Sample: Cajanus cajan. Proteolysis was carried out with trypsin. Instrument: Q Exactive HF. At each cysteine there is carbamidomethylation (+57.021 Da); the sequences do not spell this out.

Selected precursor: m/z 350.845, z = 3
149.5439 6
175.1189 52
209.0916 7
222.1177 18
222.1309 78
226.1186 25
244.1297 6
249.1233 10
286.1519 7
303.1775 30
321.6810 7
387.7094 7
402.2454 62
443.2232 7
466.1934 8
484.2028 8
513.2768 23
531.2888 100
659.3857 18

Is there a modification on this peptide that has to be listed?
Negative.

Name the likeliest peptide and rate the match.
FEDKEVQR
Certainty: very strong, 99%
Next best: none

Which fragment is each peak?
y1+ at 175.1189 | y2+ at 303.1775 | y3+ at 402.2454 | y4+ at 531.2888 | y5+ at 659.3857 | y6++ at 387.7094 | y2-NH3+ at 286.1519 | y4-H2O+ at 513.2768 | y5-NH3++ at 321.6810 | y7-H2O++ at 443.2232 | a2+ at 249.1233 | int. DK at 244.1297

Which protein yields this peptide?
Luminal-binding protein 5 (KK1_036275, A0A151RIG4), residues 109 to 116 (other genes whose proteins hold it: 1).

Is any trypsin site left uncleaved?
The chain stayed uncut after K4, which makes 1.

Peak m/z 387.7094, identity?
m/z 387.7094 is labelled y6++, which refers to the last 6 residues (DKEVQR), charge 2+.

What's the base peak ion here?
That peak, m/z 531.2888, is y4+: the last 4 residues (EVQR), charge 1+.